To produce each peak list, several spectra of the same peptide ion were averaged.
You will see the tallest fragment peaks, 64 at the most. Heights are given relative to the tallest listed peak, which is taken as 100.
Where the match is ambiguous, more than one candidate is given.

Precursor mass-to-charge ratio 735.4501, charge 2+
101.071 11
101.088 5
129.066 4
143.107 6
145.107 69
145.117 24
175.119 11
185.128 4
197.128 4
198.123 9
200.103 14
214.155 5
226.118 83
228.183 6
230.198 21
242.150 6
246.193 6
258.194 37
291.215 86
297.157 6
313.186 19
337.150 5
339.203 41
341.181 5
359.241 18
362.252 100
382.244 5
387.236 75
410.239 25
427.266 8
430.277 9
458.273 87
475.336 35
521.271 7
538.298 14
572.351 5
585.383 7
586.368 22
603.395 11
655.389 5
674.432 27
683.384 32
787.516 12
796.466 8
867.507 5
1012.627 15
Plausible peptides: {"[iTRAQ4plex]-LEAPQLAQIAK[iTRAQ4plex]": 0.99}
Chemical formula: C61[13C]6H116N16[15N]2O18
Explained peaks:
291.215,y1
362.252,y2
475.336,y3
603.395,y4
674.432,y5
787.516,y6
1012.627,y8
258.194,b1
387.236,b2
458.273,b3
683.384,b5
796.466,b6
867.507,b7
585.383,y4-H2O
586.368,y4-NH3
230.198,a1
359.241,a2
430.277,a3
655.389,a5
185.128,internal LA
198.123,internal PQ-CO
200.103,internal AQ
214.155,internal QL-CO
226.118,internal PQ
242.150,internal QL
297.157,internal APQ
313.186,internal QLA
339.203,internal PQL
410.239,internal APQL
538.298,internal PQLAQ
101.071,imm(Q)
145.107,whole tag

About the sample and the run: The sample derives from Arabidopsis thaliana. Fragmentation type: HCD.